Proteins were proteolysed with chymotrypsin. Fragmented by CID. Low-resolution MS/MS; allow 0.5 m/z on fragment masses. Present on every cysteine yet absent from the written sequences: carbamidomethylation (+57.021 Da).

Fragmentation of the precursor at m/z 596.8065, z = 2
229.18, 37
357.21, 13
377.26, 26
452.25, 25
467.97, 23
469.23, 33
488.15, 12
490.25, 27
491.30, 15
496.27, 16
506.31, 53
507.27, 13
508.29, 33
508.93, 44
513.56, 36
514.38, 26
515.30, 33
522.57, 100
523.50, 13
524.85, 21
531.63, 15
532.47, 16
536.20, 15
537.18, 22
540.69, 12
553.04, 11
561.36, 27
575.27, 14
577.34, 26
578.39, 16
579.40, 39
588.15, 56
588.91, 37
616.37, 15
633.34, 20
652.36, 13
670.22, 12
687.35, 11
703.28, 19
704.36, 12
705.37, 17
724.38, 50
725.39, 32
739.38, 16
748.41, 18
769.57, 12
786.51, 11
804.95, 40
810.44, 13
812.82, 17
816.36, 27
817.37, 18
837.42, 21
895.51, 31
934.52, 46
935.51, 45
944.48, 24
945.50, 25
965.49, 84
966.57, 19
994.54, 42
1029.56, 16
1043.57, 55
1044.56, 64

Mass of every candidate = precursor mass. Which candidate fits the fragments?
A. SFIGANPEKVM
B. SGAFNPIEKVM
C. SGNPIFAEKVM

C, SGNPIFAEKVM. The b and y ion matches total 8 for A, 9 for B and 16 for C.

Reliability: 0.99
Ions assigned: 377.26 y3 | 452.25 b5-NH3 | 467.97 y8 2+ | 469.23 b5 | 506.31 y4 | 507.27 y4 isotope | 524.85 y9 2+ | 577.34 y5 | 588.15 precursor-H2O 2+ | 616.37 b6 | 687.35 b7 | 724.38 y6 | 816.36 b8 | 817.37 b8 isotope | 837.42 y7 | 934.52 y8 | 944.48 b9 | 1043.57 b10